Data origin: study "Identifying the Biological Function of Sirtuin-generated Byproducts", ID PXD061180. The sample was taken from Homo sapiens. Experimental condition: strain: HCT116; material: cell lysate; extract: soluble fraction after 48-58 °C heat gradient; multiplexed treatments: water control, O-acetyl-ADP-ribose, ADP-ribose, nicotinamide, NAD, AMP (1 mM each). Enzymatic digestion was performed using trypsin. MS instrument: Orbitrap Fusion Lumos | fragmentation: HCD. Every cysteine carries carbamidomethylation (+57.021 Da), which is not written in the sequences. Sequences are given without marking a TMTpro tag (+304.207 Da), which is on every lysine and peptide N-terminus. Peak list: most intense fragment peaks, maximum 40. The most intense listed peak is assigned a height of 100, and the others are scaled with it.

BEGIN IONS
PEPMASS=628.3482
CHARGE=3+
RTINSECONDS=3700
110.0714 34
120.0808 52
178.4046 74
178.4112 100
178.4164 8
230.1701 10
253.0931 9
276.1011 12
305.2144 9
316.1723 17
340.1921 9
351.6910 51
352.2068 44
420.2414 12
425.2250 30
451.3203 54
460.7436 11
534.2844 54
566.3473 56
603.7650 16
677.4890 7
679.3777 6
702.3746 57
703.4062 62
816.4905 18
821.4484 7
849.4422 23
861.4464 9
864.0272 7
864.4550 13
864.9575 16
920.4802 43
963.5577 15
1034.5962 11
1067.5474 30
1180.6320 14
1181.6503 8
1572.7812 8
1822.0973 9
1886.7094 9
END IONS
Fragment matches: 110.0714 -> Imm-H, 120.0808 -> Imm-F, 253.0931 -> HD internal, 305.2144 -> cleaved tag, 352.2068 -> y3 2+, 420.2414 -> b1, 451.3203 -> y1, 534.2844 -> b2, 566.3473 -> y2, 702.3746 -> b4, 703.4062 -> y3, 816.4905 -> y4, 821.4484 -> a5, 849.4422 -> b5, 920.4802 -> b6, 963.5577 -> y5, 1034.5962 -> y6, 1067.5474 -> b7, 1180.6320 -> b8
ID: DNPAFAFLHDK
Est. probability: 0.99
Other possibilities: none
Elemental formula: C75[13C]14H133N17[15N]4O23 | Error: -0.3 ppm | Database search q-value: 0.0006 | Organism: Homo sapiens | Measured neutral mass: 1882.023 Da